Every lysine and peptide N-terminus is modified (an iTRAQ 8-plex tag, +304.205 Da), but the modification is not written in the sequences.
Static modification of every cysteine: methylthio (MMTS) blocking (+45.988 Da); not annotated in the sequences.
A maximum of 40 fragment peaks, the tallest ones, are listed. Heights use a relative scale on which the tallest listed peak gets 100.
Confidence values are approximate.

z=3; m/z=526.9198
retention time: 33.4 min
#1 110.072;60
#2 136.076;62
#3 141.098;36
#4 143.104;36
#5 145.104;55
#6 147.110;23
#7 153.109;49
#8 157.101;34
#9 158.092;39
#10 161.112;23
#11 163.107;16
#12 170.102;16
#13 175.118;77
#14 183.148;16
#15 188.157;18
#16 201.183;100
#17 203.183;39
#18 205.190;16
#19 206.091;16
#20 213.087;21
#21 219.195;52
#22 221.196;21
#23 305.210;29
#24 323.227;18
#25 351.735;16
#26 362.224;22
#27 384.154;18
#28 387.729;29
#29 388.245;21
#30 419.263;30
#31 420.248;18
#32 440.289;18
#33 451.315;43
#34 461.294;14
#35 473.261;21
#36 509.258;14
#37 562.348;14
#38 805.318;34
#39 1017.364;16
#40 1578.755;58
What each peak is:
y1+ +R 175.118
y6+ 805.318
b4++ 387.729
b6++ +GN 473.261
y1-NH3+ 158.092
precursor+ 1578.755
int PDGN 384.154
immonium Y 136.076
tag ion 305.210
Proposed peptide: TRPDGNCFYR - 0.90
Modifications: only the fixed ones
Calculated mass: 1577.7386 Da
Mass error: -0.6 ppm
Bonds covered: 3 of 9
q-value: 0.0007
Protein: Ubiquitin thioesterase OTUB1 (OTUB1, Q96FW1)
Residues: 85-94
Taxon: Homo sapiens
Observed mass: 1577.738 Da
Residues whose order the peaks leave open: T1-D4, G5-N6, C7-Y9

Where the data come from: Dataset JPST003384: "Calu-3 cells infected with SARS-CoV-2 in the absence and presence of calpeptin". In terms of species, the sample is from Homo sapiens. Conditions of this sample: strain: Calu-3; material: cells. Enzymatic digestion was performed using trypsin. Measured on TripleTOF 5600.